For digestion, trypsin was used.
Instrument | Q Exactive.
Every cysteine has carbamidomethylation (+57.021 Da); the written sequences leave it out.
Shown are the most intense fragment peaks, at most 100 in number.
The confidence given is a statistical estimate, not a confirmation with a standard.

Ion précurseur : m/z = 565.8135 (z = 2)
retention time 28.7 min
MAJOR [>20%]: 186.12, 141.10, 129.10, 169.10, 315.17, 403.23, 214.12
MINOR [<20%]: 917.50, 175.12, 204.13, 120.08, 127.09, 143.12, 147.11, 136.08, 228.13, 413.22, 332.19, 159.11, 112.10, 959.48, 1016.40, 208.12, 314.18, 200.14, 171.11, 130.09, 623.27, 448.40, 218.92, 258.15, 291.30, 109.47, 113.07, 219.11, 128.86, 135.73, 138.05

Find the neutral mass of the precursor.
Mass (neutral) 1129.612 Da, computed as (m/z − 1.00728) × 2.

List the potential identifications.
NVSSINIAQGK
Est. probability: 0.99
Also possible: none in contention

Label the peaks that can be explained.
147.11: y1, 204.13: y2, 332.19: y3, 403.23: y4, 214.12: b2, 129.10: y1-H2O, 130.09: y1-NH3, 314.18: y3-H2O, 315.17: y3-NH3, 186.12: a2, 200.14: internal IN-CO, 228.13: internal IN

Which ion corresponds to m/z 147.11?
m/z 147.11 = y1; the last residue (K), charge 1+.

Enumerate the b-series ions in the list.
b2.

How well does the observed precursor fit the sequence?
The calculated m/z equals 565.8118; accordingly, the error equals +2.9 ppm.

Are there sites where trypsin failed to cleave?
No missed cleavages.